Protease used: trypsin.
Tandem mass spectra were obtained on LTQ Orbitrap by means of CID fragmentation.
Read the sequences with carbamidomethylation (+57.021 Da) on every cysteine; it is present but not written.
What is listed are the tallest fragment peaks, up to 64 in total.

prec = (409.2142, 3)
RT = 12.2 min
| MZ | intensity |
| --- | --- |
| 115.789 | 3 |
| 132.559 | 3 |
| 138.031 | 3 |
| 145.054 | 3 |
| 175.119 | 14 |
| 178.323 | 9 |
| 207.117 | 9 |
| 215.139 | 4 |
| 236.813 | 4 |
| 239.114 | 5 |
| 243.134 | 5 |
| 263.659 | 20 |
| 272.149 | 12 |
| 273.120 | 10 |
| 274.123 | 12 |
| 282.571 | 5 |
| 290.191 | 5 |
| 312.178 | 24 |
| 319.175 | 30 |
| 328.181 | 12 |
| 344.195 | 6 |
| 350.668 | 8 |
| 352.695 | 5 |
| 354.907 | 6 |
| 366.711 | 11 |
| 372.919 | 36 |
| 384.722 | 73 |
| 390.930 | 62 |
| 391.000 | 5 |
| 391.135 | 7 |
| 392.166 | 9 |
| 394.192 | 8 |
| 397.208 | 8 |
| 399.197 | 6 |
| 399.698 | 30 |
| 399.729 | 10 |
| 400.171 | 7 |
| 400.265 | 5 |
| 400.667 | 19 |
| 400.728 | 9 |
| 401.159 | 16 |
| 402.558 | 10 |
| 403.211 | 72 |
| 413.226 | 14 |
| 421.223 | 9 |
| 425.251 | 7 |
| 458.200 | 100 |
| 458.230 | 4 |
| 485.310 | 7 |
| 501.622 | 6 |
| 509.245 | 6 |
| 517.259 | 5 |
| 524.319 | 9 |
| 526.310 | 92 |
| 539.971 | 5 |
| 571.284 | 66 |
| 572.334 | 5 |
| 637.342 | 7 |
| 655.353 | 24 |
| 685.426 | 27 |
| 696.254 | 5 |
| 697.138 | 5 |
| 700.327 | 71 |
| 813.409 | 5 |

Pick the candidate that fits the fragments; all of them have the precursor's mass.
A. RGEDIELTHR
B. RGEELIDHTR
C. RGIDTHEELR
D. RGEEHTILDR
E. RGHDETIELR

A fits best. b and y ions matched: 14 for A, 4 for B, 2 for C, 1 for D and 1 for E.

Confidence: 0.99
Fragment annotation:
y1+ 175.119
y3++ 207.117
internal LT 215.139
internal TH 239.114
internal IE 243.134
y4++ 263.659
y2+ 312.178
y5-H2O++ 319.175
y5++ 328.181
b6++ 350.668
y6++ 384.722
precursor-H2O+++ 403.211
y3+ 413.226
b4+ 458.200
b9-H2O++ 517.259
y4+ 526.310
b5+ 571.284
y5-H2O+ 637.342
y5+ 655.353
b6+ 700.327
b7+ 813.409